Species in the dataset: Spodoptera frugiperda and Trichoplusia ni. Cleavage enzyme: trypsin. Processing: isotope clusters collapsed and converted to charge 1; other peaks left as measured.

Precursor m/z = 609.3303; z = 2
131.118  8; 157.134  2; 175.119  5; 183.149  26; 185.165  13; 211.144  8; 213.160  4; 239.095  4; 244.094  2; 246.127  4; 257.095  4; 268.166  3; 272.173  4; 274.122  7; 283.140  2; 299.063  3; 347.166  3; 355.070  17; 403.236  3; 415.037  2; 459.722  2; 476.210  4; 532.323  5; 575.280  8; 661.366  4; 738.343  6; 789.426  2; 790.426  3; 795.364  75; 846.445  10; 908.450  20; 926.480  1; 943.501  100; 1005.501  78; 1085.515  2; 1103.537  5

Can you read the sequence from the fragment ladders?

In neutral form, the 2+ precursor at m/z 609.3303 has a mass of 1216.646 Da.

Here is the y series, read from the C-terminus and starting from water plus a proton (19.018):
y1 175.119: +156.101 = R
y3 347.166: +172.047 = a mass that would fit D + G
y4 476.210: +129.044 = E
y5 575.280: +99.070 = V
y6 738.343: +163.063 = Y
y7 795.364: +57.021 = G
y8 908.450: +113.086 = L/I
y9 1005.501: +97.051 = P
Taking the last y ion from MH+ leaves 212.15 = a mass that would fit L/I + V

So far the sequence reads {212.15}PLGYVE{172.047}R, with masses in place of the unread parts. Each L may be isoleucine.

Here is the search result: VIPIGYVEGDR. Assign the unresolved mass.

The gap of 212.15 is VI, calculated 212.152.
The gap of 172.047 is GD, calculated 172.048.
Peptide mass: 1216.645 Da (calculated).

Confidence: 99%
Labelled peaks: 175.119 -> y(1) | 183.149 -> int(IP-CO) | 185.165 -> a(2) | 211.144 -> int(IP) | 213.160 -> b(2) | 268.166 -> int(PIG) | 347.166 -> y(3) | 476.210 -> y(4) | 575.280 -> y(5) | 738.343 -> y(6) | 795.364 -> y(7) | 908.450 -> y(8) | 1005.501 -> y(9)